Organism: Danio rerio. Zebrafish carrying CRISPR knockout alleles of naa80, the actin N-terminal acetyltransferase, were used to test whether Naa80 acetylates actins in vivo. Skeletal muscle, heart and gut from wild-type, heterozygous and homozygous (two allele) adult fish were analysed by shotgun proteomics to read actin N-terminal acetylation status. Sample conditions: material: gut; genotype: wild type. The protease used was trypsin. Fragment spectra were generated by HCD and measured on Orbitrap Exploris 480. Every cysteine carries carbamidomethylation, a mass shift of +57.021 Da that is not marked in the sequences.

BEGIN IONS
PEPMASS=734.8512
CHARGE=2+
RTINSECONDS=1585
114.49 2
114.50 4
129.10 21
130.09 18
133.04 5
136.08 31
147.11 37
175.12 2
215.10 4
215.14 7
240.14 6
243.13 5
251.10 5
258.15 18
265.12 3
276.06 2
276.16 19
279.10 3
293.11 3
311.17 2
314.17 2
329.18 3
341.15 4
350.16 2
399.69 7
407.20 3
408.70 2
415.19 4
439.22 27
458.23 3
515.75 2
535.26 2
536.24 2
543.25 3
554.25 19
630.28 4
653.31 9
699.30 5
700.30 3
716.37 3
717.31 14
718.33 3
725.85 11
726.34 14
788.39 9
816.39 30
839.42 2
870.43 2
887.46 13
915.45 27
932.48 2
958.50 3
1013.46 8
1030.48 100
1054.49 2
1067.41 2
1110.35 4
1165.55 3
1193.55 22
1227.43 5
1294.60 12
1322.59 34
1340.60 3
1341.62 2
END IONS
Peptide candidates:
1) REEQSSVVDYEK, probability 0.99
Modifications: none | Elemental formula: C61H97N17O25 | Monoisotopic mass: 1467.6842 Da | Mass error: +2.5 ppm | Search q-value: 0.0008 | Organism: Danio rerio | Neutral mass: 1467.688 Da | Residues whose order the peaks leave open: R1-E3
Peak assignments:
y1 147.11
y2 276.16
y3 439.22
y4 554.25
y5 653.31
y7 839.42
b3 415.19
b4 543.25
b5 630.28
b6 717.31
b7 816.39
b7++ 408.70
b8 915.45
b8++ 458.23
b9 1030.48
b9++ 515.75
b10 1193.55
b11 1322.59
y1-H2O 129.10
y1-NH3 130.09
y2-H2O 258.15
y4-H2O 536.24
y10-H2O 1165.55
b6-H2O 699.30
b6-NH3 700.30
b6-H2O++ 350.16
b7-H2O++ 399.69
b9-NH3 1013.46
a7 788.39
a8 887.46
a11 1294.60
prec-H2O++ 725.85
prec-NH3++ 726.34
internal VD 215.10
internal DY-CO 251.10
internal YE-CO 265.12
internal DY 279.10
internal YE 293.11
internal VVD 314.17
Y immonium 136.08